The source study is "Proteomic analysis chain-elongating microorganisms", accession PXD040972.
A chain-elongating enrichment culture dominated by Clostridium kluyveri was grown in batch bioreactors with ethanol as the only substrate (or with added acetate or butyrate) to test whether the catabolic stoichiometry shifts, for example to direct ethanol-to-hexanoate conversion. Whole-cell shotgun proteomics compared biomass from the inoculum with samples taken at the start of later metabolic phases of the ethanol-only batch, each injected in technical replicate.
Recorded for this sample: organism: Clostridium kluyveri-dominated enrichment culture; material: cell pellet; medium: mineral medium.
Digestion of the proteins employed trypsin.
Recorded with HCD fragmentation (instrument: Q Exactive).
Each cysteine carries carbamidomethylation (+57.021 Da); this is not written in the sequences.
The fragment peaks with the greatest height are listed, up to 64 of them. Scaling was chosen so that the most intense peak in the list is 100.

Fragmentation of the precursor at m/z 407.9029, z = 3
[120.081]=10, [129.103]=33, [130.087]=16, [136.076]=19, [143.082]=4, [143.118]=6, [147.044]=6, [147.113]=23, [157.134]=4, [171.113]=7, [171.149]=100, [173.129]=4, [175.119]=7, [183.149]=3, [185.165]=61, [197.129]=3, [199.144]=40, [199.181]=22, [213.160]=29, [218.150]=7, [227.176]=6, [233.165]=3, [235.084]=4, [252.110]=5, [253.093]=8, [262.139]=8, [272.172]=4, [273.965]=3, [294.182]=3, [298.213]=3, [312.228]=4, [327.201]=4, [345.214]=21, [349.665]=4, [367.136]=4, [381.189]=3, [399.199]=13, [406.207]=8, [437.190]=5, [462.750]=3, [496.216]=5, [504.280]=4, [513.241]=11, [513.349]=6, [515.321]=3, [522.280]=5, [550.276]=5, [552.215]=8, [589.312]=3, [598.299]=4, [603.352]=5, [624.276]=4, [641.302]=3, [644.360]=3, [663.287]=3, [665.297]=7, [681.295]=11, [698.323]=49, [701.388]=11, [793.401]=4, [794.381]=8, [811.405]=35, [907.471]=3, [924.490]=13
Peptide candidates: {"VVVLLGQNHDK": "secure"}
Modified residues: none
Calculated monoisotopic mass: 1220.6877 Da
Observed mass: 1220.687 Da
Residues the ladder does not order: none
Marked peaks:
129.103: y1-H2O
130.087: y1-NH3
143.118: int(LG-CO)
147.113: y1
171.113: int(LG)
171.149: a2
185.165: int(VL-CO)
199.144: b2
199.181: int(LL-CO)
213.160: int(VL)
227.176: int(LL)
252.110: int(NH)
253.093: int(HD)
262.139: y2
298.213: b3
312.228: int(VVL)
349.665: y6++
367.136: int(NHD)
381.189: y3-H2O
399.199: y3
406.207: y7++
437.190: int(GQNH)
462.750: y8++
496.216: y4-NH3
513.241: y4
624.276: y5-NH3
641.302: y5
681.295: y6-NH3
698.323: y6
793.401: y7-H2O
794.381: y7-NH3
811.405: y7
907.471: y8-NH3
924.490: y8